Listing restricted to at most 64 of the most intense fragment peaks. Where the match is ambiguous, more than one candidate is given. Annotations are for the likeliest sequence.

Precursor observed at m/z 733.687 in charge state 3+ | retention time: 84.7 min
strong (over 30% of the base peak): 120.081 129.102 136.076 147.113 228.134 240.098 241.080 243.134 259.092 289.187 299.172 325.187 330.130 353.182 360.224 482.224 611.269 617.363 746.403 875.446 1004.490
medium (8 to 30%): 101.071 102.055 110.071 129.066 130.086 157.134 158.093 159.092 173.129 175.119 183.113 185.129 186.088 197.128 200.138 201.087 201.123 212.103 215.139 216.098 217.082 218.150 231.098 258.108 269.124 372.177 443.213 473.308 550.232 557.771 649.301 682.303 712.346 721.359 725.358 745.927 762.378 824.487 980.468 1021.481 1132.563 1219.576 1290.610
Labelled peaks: y1 +K 147.113, y2 +A 218.150, y3 +A 289.187, y4 +A 360.224, y5 +L 473.308, y7 +GS 617.363, y8 +E 746.403, y9 +E 875.446, y10 +E 1004.490, y12 +SQ 1219.576, y13 +A 1290.610, b2 +(pyro)-QQ 240.098, b3 +L 353.182, b4 +E 482.224, b5 +E 611.269, b6 +A 682.303, b9 +LNA 980.468, y1-H2O 129.102, y1-NH3 130.086, y2-H2O 200.138, y2-NH3 201.123, y11-H2O^2 557.771, a2 212.103, a3 325.187, internal AL-CO 157.134, internal NA-CO 158.093, internal AL 185.129, internal NA 186.088, internal EA 201.087, internal LE-CO 215.139, internal SQ 216.098, internal EE-CO 231.098, internal EE-H2O 241.080, internal LE 243.134, internal QE 258.108, internal EE 259.092, internal EEA 330.130, internal LEE 372.177, internal LEEA 443.213, Imm-Q 101.071, Imm-E 102.055
Top candidate: (pyro)-QQLEEALNASQEEEGSLAAAK
Assignment confidence: confident, 99%
Other possibilities: -
Modified residues: cyclisation to pyroglutamate on the N-terminus | Formula: C91H147N25O38 | Species: Homo sapiens | Measured neutral mass: 2198.039 Da | Order not fixed by the main ion series: Q1-Q2, L7-N8, S10-Q11, G15-S16
Probably co-isolated: LNAFC(cam)VIVC(cam)NEK (2+), giving b2 228.134, b3 299.172, y4 550.232, y5 649.301, y6 762.378, y8 1021.481

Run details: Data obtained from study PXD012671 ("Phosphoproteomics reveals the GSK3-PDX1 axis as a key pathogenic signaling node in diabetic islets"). Organisms in this study: Homo sapiens and Mus musculus. Sample conditions: material: pancreatic islets. Proteins were cut into peptides with trypsin. The peptide ions were fragmented by HCD; the mass spectrometer was Q Exactive.